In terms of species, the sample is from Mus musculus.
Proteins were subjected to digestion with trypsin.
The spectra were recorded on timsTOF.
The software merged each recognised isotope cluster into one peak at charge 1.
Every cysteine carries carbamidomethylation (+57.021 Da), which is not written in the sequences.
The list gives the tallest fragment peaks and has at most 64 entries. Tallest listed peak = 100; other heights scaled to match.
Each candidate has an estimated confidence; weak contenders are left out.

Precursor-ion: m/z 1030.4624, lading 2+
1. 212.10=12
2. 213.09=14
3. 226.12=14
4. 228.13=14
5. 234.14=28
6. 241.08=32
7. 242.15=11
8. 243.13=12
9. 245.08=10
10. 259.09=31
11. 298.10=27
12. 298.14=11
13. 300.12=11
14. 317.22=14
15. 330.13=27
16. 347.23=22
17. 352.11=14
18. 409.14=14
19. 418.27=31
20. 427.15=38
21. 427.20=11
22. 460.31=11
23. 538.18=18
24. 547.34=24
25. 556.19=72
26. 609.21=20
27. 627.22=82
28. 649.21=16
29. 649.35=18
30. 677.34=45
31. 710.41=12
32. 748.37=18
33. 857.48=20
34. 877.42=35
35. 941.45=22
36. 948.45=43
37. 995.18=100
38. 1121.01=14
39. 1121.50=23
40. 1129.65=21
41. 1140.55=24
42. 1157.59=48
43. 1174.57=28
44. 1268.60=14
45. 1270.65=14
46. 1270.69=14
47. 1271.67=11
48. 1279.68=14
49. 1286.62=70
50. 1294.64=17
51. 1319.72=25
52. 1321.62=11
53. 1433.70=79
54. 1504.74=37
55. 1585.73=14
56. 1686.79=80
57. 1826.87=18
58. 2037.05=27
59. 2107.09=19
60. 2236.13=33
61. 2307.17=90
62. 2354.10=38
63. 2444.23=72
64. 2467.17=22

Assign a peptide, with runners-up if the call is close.
(-17.03)-QGEEEAFEQGDFYSLLSK (99%)

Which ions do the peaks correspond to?
y2	234.14
b3	298.10
EEA internal	330.13
y3	347.23
b4-H2O	409.14
b4	427.15
y4	460.31
b5-H2O	538.18
y5	547.34
b5	556.19
b6-H2O	609.21
b6	627.22
y6	710.41
y7	857.48
y10-NH3	1140.55
y10	1157.59
y11-H2O	1268.60
y11	1286.62
y12	1433.70
y13	1504.74

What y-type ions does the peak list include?
y2, y3, y4, y5, y6, y7, y10, y11, y12 and y13.